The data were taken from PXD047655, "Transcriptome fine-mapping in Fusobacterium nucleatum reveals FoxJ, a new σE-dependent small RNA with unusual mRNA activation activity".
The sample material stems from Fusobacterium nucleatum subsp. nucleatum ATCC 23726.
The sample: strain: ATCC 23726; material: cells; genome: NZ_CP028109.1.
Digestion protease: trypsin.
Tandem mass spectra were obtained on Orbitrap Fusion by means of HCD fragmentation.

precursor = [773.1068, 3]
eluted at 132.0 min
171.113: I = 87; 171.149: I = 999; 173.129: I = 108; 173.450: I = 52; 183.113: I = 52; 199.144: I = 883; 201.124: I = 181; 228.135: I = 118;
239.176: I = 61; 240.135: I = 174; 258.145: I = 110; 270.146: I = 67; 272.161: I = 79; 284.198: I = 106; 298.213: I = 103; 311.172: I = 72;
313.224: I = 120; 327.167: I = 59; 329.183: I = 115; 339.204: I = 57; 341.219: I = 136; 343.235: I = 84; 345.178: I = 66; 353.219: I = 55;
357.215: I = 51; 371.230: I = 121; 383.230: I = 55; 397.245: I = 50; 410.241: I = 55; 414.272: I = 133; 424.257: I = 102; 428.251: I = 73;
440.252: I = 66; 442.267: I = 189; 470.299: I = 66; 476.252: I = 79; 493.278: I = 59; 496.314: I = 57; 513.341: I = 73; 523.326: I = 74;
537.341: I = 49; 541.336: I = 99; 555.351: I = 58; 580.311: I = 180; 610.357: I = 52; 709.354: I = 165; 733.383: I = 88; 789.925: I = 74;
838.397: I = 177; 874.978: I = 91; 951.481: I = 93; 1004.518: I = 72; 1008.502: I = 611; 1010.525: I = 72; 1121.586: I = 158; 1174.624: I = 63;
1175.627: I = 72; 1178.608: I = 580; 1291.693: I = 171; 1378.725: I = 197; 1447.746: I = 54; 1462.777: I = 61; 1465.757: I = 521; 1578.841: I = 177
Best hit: VVVTGLGLISSLGIGLEESW(+31.99)KK, probability 90%
Modifications: dioxidation on W20; Molecular formula: C105H177N25O33; Explained intensity: 75%; Cleavages seen: 15 of 21; Protein match: 3-oxoacyl-[acyl-carrier-protein] synthase 2 (fabF, D5RC74); Taxon: Fusobacterium nucleatum; Residues the ladder does not order: T4-L6, G7-L8, W20-K22
Peak annotations: 493.278 y3; 580.311 y4; 709.354 y5; 838.397 y6; 951.481 y7; 1008.502 y8; 1121.586 y9; 1178.608 y10; 1291.693 y11; 1378.725 y12; 1465.757 y13; 733.383 y13++; 1578.841 y14; 789.925 y14++; 874.978 y16++; 199.144 b2; 298.213 b3; 1447.746 y13-H2O; 171.149 a2; 171.113 internal GL; 173.129 internal VT-CO; 183.113 internal VT-H2O; 201.124 internal VT; 228.135 internal GLG; 240.135 internal VTG-H2O; 258.145 internal VTG; 272.161 internal TGL; 284.198 internal LGL; 329.183 internal TGLG; 341.219 internal GLGL; 345.178 internal SSLG; 357.215 internal VVTG; 371.230 internal VTGL